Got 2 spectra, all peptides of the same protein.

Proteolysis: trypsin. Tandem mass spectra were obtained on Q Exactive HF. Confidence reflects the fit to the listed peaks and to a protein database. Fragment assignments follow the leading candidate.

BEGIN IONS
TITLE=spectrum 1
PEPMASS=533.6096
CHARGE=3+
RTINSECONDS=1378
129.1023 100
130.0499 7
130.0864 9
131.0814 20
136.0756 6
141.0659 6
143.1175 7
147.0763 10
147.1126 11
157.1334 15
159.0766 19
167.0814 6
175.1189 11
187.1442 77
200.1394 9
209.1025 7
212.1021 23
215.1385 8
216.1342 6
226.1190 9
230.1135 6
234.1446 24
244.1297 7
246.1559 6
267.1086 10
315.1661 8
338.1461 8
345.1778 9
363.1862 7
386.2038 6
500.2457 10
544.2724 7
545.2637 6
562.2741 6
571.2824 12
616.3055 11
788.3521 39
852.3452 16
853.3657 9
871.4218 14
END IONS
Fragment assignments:
y1-H2O 129.10
y1-NH3 130.09
a2 131.08
b2-H2O 141.07
y1 147.11
b2 159.08
b3-H2O 212.10
y2-H2O 216.13
b3 230.11
y2 234.14
internal AKD 315.17
internal AHE 338.15
y3-H2O 345.18
y3 363.19
internal AAKD 386.20
y4 500.25
b6 544.27
y5 571.28
y8 871.42
Interpretation: ASAAKDALGDKAHESK, almost certain, 99%

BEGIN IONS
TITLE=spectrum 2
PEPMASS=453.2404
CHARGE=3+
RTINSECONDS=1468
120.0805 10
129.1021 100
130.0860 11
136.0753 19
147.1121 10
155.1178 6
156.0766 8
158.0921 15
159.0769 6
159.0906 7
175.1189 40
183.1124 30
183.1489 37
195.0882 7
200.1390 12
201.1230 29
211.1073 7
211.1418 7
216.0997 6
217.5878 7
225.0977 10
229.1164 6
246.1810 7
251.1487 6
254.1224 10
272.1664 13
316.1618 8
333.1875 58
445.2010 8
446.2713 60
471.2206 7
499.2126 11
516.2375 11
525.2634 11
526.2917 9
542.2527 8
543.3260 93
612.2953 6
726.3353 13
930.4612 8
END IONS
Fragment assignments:
y1-NH3 158.09
internal GT 159.08
y1 175.12
internal PI-CO 183.15
internal AK 200.14
a2 201.12
b2-H2O 211.11
internal PI 211.14
b2 229.12
y5(2+) 272.17
y3-NH3 316.16
y3 333.19
internal KDSN 445.20
y4 446.27
b5-H2O 525.26
y5-NH3 526.29
y5 543.33
b6-H2O 612.30
b7-H2O 726.34
y9 930.46
Interpretation: EVAKDSNAPIGTR, almost certain, 99%

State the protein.
Glucose-repressible gene protein (ALT_7230, A0AAN5YLY5, Aspergillus lentulus).

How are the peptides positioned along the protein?
EVAKDSNAPIGTR (29-41), ASAAKDALGDKAHESK (42-57).

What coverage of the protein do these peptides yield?
The peptides cover 29 of the 69 residues, i.e. 42%.